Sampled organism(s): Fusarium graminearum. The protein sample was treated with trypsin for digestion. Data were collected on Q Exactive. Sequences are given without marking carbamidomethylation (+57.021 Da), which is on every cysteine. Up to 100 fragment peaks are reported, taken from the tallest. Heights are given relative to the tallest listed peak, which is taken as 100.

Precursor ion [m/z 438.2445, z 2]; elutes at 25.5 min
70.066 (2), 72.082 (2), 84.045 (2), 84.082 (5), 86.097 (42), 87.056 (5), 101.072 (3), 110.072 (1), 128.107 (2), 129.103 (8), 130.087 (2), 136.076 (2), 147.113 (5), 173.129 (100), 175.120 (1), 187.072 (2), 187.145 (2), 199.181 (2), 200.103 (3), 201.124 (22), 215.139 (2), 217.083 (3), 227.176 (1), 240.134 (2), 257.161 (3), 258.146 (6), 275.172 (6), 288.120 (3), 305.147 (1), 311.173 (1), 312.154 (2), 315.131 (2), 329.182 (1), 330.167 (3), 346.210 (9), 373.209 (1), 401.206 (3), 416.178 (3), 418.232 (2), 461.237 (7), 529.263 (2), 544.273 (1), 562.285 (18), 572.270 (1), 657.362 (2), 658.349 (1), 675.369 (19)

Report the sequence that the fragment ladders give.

With a charge of 2+, the precursor at m/z 438.2445 amounts to 874.474 Da as a neutral molecule.

y ladder (C-terminus first), start = water + proton (19.018):
y1 147.113: +128.095 = K
y2 275.172: +128.059 = Q
y3 346.210: +71.038 = A
y4 461.237: +115.027 = D
y5 562.285: +101.048 = T
y6 675.369: +113.084 = L/I
MH+ exceeds the last y ion by 200.11, corresponding to possibly L/I + S, or T + V (order not shown)

What the steps support is [gap 200.11]LTDAQK; they leave the rest open. L is written for L/I.

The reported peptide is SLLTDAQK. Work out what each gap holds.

200.11 = SL (calculated 200.116)
Calculated mass 874.476 Da; observed 874.474 Da.

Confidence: 0.99
Ions assigned:
a2	173.129
imm L/I	86.097
b2	201.124
y6	675.369
y5	562.285
y3	346.210
y1-H2O	129.103
y4	461.237
y2-NH3	258.146
y2	275.172
imm K-NH3	84.082
y1	147.113
y2-H2O	257.161
TDA internal	288.120
TD internal	217.083
LTD internal	330.167
LTDA internal	401.206
AQ internal	200.103
TDAQ internal	416.178
imm Q	101.072
LT internal	215.139
y6-H2O	657.362
LTD-H2O internal	312.154
y1-NH3	130.087
LT-CO internal	187.145
LL-CO internal	199.181
DA internal	187.072
imm Q-NH3	84.045
DAQ internal	315.131
y3-NH3	329.182
y5-H2O	544.273
LL internal	227.176